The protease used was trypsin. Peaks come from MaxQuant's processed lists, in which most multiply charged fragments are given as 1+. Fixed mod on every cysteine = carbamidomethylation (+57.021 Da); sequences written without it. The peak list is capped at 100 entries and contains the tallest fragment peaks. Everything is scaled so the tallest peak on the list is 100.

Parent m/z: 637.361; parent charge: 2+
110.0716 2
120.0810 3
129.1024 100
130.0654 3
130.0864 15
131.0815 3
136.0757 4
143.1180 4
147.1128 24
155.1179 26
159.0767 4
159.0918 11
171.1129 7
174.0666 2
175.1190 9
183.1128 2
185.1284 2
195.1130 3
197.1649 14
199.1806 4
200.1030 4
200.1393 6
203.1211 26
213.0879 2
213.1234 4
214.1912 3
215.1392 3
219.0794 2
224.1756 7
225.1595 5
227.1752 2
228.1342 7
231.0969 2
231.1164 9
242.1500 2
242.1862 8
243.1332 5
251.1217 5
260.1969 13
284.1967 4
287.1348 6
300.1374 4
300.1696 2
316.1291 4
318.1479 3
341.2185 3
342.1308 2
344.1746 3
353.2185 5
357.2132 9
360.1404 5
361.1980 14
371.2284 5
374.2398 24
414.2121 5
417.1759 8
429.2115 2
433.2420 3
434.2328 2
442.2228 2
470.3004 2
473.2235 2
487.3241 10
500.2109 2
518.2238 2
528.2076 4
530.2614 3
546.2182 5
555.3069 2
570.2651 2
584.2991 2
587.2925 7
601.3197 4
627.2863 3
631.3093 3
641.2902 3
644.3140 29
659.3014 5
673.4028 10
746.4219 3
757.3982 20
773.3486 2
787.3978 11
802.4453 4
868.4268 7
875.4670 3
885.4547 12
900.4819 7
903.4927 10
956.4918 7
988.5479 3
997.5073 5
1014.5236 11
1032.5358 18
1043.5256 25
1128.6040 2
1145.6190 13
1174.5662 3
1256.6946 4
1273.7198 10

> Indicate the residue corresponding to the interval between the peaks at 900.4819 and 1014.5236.
The gap equals 114.0417 and corresponds to asparagine (N), which has a residue mass of 114.0429.

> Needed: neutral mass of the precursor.
1272.707 Da, which is the difference m/z − 1.00728 multiplied by 2.

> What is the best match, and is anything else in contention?
KLETEWINLK - secure, 99%

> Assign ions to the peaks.
y1 +K 147.1128, y2 +L 260.1969, y3 +N 374.2398, y4 +I 487.3241, y5 +W 673.4028, y6 +E 802.4453, y7 +T 903.4927, y8 +E 1032.5358, y9 +L 1145.6190, b2 +KL 242.1862, b3 +E 371.2284, b5 +TE 601.3197, b6 +W 787.3978, b7 +I 900.4819, b8 +N 1014.5236, y1-H2O 129.1024, y1-NH3 130.0864, y3-NH3 357.2132, y4-NH3 470.3004, b2-H2O 224.1756, b2-NH3 225.1595, b3-H2O 353.2185, b8-NH3 997.5073, b9-H2O 2+ 555.3069, a2 214.1912, precursor 1273.7198, INL internal 341.2185, ETE-H2O internal 342.1308, ETE internal 360.1404, WIN internal 414.2121, TEW internal 417.1759, EWI internal 429.2115, LETE internal 473.2235, TEWI internal 530.2614, ETEW internal 546.2182, imm W 159.0918

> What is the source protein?
Calcyclin-binding protein (LOC118271747, A0A2H1X061, Spodoptera frugiperda), residues 38 to 47.

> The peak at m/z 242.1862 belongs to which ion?
At m/z 242.1862 the ion is b2, which denotes the first 2 residues (KL), charge 1+.

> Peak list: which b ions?
b2, b3, b5, b6, b7 and b8.

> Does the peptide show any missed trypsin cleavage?
Total missed: 1 (after K1).